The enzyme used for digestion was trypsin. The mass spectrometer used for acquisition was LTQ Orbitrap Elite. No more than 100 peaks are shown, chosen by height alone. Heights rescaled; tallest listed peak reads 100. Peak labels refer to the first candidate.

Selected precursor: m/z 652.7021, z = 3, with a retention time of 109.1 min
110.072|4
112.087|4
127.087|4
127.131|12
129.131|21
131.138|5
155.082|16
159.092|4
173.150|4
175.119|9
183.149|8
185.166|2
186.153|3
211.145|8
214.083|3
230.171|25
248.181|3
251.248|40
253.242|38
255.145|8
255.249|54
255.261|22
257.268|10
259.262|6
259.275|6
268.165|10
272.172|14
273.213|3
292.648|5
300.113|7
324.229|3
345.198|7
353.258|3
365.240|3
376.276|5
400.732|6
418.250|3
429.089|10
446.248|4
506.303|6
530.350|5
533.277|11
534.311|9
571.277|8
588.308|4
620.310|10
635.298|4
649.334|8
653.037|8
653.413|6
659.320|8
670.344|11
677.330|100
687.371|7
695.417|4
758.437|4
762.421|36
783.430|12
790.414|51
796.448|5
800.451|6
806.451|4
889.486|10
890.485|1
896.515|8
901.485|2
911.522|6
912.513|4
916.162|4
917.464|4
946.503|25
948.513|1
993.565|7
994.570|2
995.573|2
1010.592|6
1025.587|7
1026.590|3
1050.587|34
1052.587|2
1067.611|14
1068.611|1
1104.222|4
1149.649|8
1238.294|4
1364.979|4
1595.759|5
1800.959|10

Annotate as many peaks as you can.
112.087 (imm. R-NH3), 127.087 (internal GP-CO), 127.131 (tag reporter), 129.131 (tag reporter), 131.138 (tag reporter), 155.082 (internal GP), 175.119 (y1), 183.149 (internal PL-CO), 211.145 (internal PL), 230.171 (tag ion), 255.145 (y2-NH3), 268.165 (internal GPL), 272.172 (y2), 324.229 (internal PLL), 345.198 (b1), 400.732 (y6^2), 418.250 (a2), 446.248 (b2), 533.277 (b3), 534.311 (y9^2), 571.277 (y4-NH3), 588.308 (y4), 620.310 (b4), 649.334 (a5), 659.320 (b5-H2O), 670.344 (y5-NH3), 677.330 (b5), 687.371 (y5), 762.421 (a6), 783.430 (y6-NH3), 790.414 (b6), 800.451 (y6), 806.451 (y15^2), 889.486 (b7), 890.485 (b7 13C), 896.515 (y7-NH3), 946.503 (b8), 993.565 (y8-NH3), 994.570 (y8-NH3 13C), 995.573 (y8-NH3 13C2), 1010.592 (y8), 1050.587 (y9-NH3), 1067.611 (y9), 1068.611 (y9 13C), 1149.649 (y10-NH3)

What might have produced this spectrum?
[TMT6plex]-DTSSGLVGPLLVC[Carbamidomethyl]RPR
Conf.: 99%
Other candidates: none in contention

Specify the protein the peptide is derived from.
ferroxidase (A0A3Q2CWC1), residues 552 to 567.

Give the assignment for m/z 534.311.
The ion observed at m/z 534.311 is y9^2. It represents the last 9 residues (GPLLVCRPR), charge 2+.